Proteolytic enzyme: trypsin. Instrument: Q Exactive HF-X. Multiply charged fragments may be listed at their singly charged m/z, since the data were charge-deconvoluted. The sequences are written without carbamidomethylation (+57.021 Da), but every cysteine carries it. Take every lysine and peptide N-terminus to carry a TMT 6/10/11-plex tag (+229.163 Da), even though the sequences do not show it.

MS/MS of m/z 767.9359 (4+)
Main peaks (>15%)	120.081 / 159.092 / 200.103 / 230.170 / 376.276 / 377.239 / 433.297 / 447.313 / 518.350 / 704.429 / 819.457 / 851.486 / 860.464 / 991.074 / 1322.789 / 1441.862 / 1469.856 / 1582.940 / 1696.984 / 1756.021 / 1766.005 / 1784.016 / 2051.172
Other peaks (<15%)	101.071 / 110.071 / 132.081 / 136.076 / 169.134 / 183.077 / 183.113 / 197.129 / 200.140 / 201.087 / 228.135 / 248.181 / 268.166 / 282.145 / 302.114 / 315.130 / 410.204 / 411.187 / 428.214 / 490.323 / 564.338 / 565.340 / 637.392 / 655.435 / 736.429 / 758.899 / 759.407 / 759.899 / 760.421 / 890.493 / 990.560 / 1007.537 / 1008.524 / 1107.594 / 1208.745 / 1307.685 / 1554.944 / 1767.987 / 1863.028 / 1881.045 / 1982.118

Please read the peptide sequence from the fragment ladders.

For precursor m/z 767.9359 and charge 4+: neutral mass 3067.714 Da.

Starting from water plus a proton (19.018), the y series reads from the C-terminus:
y1 376.276: +357.258 = K(+229.16)
y2 447.313: +71.037 = A
y3 518.350: +71.037 = A
y4 704.429: +186.079 = W
y5 819.457: +115.028 = D
y6 890.493: +71.036 = A
Last y ion to whole peptide (MH+): 2178.23 = a gap, not read here

In the b series, reading runs from the N-terminus and begins at a proton (1.007):
b1 377.239: +376.232 = F with the terminal +229.16
b2 490.323: +113.084 = L/I
b3 637.392: +147.069 = F
b5 851.486: +214.094 = maybe D + V; order not shown
b6 1208.745: +357.259 = K(+229.16)
b7 1322.789: +114.044 = N
b8 1469.856: +147.067 = F
b9 1582.940: +113.084 = L/I
b10 1696.984: +114.044 = N
b11 1784.016: +87.032 = S
b? 2051.172: +267.156 = a gap, not read here

Across the two ladders, b 2051.172 to the complement of y 890.493: 128.06 = Q

What the steps support is FLF[214.094]KNFLNS[267.156]QADWAAK; they leave the rest open. L = Leu or Ile.

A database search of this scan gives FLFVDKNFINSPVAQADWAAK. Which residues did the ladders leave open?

Gap 214.094 -> VD (214.095)
Gap 267.156 -> PVA (267.158)
Total: 3067.710 Da calculated, 3067.714 Da from the precursor.

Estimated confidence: confident, 99%
Explained peaks: 101.071 imm(Q), 120.081 imm(F), 159.092 imm(W), 169.134 int(PV-CO), 197.129 int(PV), 200.103 int(AQ), 200.140 int(IN-CO), 228.135 int(IN), 230.170 tag ion, 268.166 int(PVA), 302.114 int(DW), 315.130 int(QAD), 376.276 y1, 377.239 b1, 447.313 y2, 490.323 b2, 518.350 y3, 637.392 b3, 704.429 y4, 819.457 y5, 851.486 b5, 890.493 y6, 1208.745 b6, 1322.789 b7, 1441.862 a8, 1469.856 b8, 1554.944 a9, 1582.940 b9, 1696.984 b10, 1756.021 a11, 1766.005 b11-H2O, 1784.016 b11, 2051.172 b14